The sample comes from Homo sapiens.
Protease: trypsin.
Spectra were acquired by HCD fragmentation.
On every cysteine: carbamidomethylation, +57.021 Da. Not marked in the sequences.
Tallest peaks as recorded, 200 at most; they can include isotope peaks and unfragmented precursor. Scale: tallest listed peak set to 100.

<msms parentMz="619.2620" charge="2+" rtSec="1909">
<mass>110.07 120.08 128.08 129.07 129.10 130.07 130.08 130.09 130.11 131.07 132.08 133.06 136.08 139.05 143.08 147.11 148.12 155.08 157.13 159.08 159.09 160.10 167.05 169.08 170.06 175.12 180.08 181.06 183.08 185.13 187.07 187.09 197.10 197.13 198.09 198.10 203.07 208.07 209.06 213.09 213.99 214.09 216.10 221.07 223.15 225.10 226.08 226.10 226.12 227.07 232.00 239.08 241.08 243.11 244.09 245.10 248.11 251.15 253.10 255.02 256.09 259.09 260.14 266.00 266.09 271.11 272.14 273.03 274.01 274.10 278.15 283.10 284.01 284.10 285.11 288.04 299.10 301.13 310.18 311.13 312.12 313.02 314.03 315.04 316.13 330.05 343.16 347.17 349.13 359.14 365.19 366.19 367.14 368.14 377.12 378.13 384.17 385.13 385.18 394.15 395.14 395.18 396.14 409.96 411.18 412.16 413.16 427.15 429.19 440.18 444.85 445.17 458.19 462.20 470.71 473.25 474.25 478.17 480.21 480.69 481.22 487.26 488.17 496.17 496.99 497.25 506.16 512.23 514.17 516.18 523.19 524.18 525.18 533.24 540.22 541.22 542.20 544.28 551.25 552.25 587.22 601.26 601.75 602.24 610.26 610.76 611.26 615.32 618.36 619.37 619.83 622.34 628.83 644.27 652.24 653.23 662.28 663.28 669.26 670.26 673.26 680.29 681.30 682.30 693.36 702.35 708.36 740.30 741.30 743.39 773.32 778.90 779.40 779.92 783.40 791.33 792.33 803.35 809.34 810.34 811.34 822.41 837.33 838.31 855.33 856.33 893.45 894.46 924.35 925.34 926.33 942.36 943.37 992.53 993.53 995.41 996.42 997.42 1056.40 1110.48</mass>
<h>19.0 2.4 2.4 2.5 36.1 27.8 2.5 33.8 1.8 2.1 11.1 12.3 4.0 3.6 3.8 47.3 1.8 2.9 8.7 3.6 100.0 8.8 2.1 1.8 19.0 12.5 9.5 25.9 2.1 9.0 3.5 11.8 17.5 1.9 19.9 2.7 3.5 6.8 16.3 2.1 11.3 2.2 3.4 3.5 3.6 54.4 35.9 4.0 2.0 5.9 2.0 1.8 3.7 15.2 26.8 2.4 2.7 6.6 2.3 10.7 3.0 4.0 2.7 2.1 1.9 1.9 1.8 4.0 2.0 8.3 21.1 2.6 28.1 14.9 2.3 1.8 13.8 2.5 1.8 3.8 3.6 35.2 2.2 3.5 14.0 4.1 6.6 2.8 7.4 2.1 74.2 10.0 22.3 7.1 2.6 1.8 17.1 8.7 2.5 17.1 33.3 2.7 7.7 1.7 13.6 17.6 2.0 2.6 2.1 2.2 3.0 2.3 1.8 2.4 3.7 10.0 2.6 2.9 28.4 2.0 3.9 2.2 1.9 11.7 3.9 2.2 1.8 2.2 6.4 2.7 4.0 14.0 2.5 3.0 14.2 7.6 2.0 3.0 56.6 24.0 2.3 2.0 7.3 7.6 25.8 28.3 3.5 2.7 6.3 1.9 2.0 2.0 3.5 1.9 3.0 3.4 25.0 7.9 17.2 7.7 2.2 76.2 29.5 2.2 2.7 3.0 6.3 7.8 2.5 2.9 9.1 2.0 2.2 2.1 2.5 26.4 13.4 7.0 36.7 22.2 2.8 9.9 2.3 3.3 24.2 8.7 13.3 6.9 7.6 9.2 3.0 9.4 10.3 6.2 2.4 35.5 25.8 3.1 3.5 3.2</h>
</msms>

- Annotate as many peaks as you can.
  147.11 y1; 278.15 y2; 365.19 y3; 480.21 y4; 551.25 y5; 680.29 y6; 809.34 y7; 995.41 y8; 243.11 b2; 429.19 b3; 129.10 y1-H2O; 130.09 y1-NH3; 260.14 y2-H2O; 347.17 y3-H2O; 462.20 y4-H2O; 533.24 y5-H2O; 662.28 y6-H2O; 791.33 y7-H2O; 225.10 b2-H2O; 226.08 b2-NH3; 411.18 b3-H2O; 412.16 b3-NH3; 540.22 b4-H2O; 669.26 b5-H2O; 740.30 b6-H2O; 855.33 b7-H2O; 942.36 b8-H2O; 610.26 precursor-H2O²⁺; 159.08 int(AD-CO); 187.07 int(AD); 203.07 int(DS); 241.08 int(EE-H2O); 256.09 int(ADS-H2O); 259.09 int(EE); 274.10 int(ADS); 301.13 int(NW); 316.13 int(WE); 445.17 int(WEE); 159.09 immonium W; 148.12 y1 iso1; 160.10 immonium W iso1; 226.10 b2-H2O iso1; 366.19 y3 iso1; 413.16 b3-NH3 iso1; 481.22 y4 iso1; 552.25 y5 iso1; 610.76 precursor-H2O²⁺ iso1; 611.26 precursor-H2O²⁺ iso2; 663.28 y6-H2O iso1; 670.26 b5-H2O iso1; 681.30 y6 iso1; 682.30 y6 iso2; 741.30 b6-H2O iso1; 792.33 y7-H2O iso1; 810.34 y7 iso1; 811.34 y7 iso2; 856.33 b7-H2O iso1; 996.42 y8 iso1; 997.42 y8 iso2

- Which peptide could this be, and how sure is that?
  QNWEEADSMK, probability 99%

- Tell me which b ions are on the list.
  b2 and b3.